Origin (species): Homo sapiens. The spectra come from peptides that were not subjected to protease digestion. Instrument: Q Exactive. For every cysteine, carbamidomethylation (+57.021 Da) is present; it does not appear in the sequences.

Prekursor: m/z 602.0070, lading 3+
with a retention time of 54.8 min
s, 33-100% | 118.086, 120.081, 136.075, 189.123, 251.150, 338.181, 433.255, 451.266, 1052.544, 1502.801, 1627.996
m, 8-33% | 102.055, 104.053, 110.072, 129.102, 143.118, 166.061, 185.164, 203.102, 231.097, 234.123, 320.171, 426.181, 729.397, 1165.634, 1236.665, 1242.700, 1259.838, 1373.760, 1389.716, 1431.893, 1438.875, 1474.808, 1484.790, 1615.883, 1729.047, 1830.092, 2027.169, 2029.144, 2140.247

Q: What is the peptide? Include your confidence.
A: IHSLPPEGKLGIMELAV
Match confidence: high, 99%

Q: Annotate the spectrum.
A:
- b14, 1502.801
- b2, 251.150
- y1, 118.086
- y2, 189.123
- b4-H2O, 433.255
- b4, 451.266
- b3, 338.181
- b13, 1373.760
- immonium H, 110.072
- b15, 1615.883
- b3-H2O, 320.171
- immonium E, 102.055
- b14-H2O, 1484.790
- a14, 1474.808
- immonium M, 104.053

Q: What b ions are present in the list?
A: b2, b3, b4, b13, b14 and b15.

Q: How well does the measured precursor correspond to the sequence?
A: The calculated m/z equals 602.0061; accordingly, the error equals +1.5 ppm.

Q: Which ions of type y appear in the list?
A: y1 and y2.